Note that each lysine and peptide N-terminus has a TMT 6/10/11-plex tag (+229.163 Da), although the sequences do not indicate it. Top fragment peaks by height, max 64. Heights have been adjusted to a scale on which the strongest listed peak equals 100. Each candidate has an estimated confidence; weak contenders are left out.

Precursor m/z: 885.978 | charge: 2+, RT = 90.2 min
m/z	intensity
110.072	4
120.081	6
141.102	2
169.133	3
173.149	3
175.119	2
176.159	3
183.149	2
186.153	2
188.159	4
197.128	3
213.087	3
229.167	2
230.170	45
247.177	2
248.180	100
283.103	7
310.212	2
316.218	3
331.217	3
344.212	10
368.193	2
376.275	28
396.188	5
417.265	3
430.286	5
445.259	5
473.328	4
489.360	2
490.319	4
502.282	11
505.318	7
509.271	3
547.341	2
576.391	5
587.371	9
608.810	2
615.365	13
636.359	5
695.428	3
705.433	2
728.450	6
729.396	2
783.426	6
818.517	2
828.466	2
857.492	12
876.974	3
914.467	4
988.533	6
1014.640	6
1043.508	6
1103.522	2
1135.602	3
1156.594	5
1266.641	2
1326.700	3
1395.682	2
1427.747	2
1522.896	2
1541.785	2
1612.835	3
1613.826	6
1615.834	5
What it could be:
* NTGIIEMFMEK - 99%
Formula: C73[13C]8H133N15[15N]2O22S2
Matched intensity: 48%
Backbone bonds with an ion: 10 of 10
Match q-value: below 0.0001
Species: Equus caballus
Residues whose order the peaks leave open: none
Ions assigned: 230.170 (tag ion), 376.275 (y1+), 615.365 (b4+), 857.492 (b6+), 502.282 (b3+), 344.212 (b1+), 587.371 (a4+), 505.318 (y2+), 120.081 (immonium F), 988.533 (b7+), 783.426 (y4+), 728.450 (b5+), 1043.508 (y6+), 1156.594 (y7+), 636.359 (y3+), 445.259 (b2+), 914.467 (y5+), 417.265 (a2+), 1135.602 (b8+), 1326.700 (y9+), 316.218 (a1+), 876.974 (prec-H2O++), 1427.747 (y10+), 1266.641 (b9+), 1395.682 (b10+)

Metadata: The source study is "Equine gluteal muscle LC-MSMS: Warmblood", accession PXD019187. Species sampled: Equus caballus. The sample: strain: Warmblood; material: gluteus medius muscle; mixed groups: myofibrillar myopathy and control horses in one TMT10 set; extract: RIPA buffer protein extract, tryptic peptides. Protein digestion was performed with trypsin. MS used: Q Exactive HF.